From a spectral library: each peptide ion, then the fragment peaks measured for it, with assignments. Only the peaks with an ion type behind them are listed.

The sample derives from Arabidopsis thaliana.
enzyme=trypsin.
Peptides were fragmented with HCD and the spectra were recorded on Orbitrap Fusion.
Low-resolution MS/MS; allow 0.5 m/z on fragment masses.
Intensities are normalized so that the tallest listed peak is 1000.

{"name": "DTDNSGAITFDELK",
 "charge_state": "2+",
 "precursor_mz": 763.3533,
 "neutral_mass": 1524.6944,
 "peaks": [[1309.6,100,"y(12)"],[1194.6,157,"y(11)"],[1177.5,97,"y(11)-NH3"],[1081.5,169,"y(10) isotope"],[1080.5,348,"y(10)"],[994.4,317,"y(9) isotope"],[993.5,653,"y(9)"],[936.5,230,"y(8)"],[866.6,379,"y(7) isotope"],[865.5,578,"y(7)"],[757.3,87,"b(8)-NH3"],[756.4,80,"b(8)-H2O"],[753.5,475,"y(6) isotope"],[752.4,1000,"y(6)"],[651.3,251,"y(5)"],[644.2,167,"b(7)-NH3"],[643.2,92,"b(7)-H2O"],[573.2,95,"b(6)-NH3"],[533.3,120,"b(5)"],[446.2,142,"b(4)"],[428.2,136,"b(4)-H2O"],[389.2,151,"y(3)"],[371.3,91,"y(3)-H2O"],[332.1,131,"b(3)"],[314.1,255,"b(3)-H2O"],[260.2,188,"y(2)"],[217.0,290,"b(2)"]]}
How sure: secure

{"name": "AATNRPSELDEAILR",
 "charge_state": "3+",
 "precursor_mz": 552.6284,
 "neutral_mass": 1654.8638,
 "peaks": [[1143.6,50,"y(10) isotope"],[1142.6,67,"y(10)"],[1055.6,49,"b(10)"],[1045.4,34,"y(9)"],[940.5,44,"b(9)"],[827.4,156,"b(8)"],[783.9,115,"y(14)-H2O 2+"],[757.9,1000,"y(13) 2+"],[716.4,377,"y(6)"],[707.2,289,"y(12) 2+"],[601.4,281,"y(5)"],[592.9,41,"b(11) 2+"],[473.3,127,"y(4) isotope"],[472.4,317,"y(4)"],[401.4,126,"y(3)"],[288.2,86,"y(2)"],[244.1,33,"b(3)"]]}
How sure: secure

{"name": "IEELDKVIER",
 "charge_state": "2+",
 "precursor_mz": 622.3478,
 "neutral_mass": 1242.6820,
 "peaks": [[1131.6,97,"y(9) isotope"],[1130.5,207,"y(9)"],[1002.7,204,"y(8) isotope"],[1001.5,1000,"y(8)"],[873.6,145,"y(7) isotope"],[872.5,454,"y(7)"],[809.3,64,"b(7)-H2O"],[759.4,340,"y(6)"],[645.3,103,"y(5) isotope"],[644.4,509,"y(5)"],[613.4,138,"prec-H2O 2+"],[516.5,121,"y(4)"],[501.4,114,"y(8) 2+"],[417.5,569,"y(3)"],[372.3,647,"b(3)"],[322.9,58,"y(5) 2+"],[304.3,117,"y(2)"],[243.1,521,"b(2)"],[215.2,625,"a(2)"]]}
How sure: secure

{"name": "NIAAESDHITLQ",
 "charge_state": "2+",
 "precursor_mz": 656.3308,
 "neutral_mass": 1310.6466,
 "peaks": [[1147.5,129,"b(11)-H2O"],[1085.5,365,"y(10) isotope"],[1084.5,714,"y(10)"],[1053.4,149,"b(10) isotope"],[1052.4,186,"b(10)"],[1034.5,157,"b(10)-H2O"],[1014.4,150,"y(9) isotope"],[1013.4,334,"y(9)"],[951.6,156,"b(9)"],[942.4,124,"y(8)"],[838.5,164,"b(8)"],[813.5,183,"y(7)"],[683.3,125,"b(7)-H2O"],[611.4,517,"y(5)"],[299.2,297,"b(3)"],[260.1,343,"y(2)"],[228.1,1000,"b(2)"]]}
How sure: secure

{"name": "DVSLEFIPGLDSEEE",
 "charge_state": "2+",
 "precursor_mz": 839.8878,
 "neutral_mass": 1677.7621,
 "peaks": [[989.4,64,"y(9) isotope"],[988.4,114,"y(9)"],[876.4,628,"y(8) isotope"],[875.4,1000,"y(8)"],[857.4,89,"y(8)-H2O"],[804.5,56,"b(7)"],[691.3,146,"b(6)"],[673.4,68,"b(6)-H2O"],[544.3,131,"b(5)"],[526.2,71,"b(5)-H2O"],[516.2,60,"a(5)"],[475.2,53,"y(4)-H2O"],[415.3,110,"b(4)"],[397.2,104,"b(4)-H2O"],[302.2,78,"b(3)"],[284.1,146,"b(3)-H2O"],[277.0,120,"y(2)"],[259.1,212,"y(2)-H2O"],[215.1,109,"b(2)"]]}
How sure: secure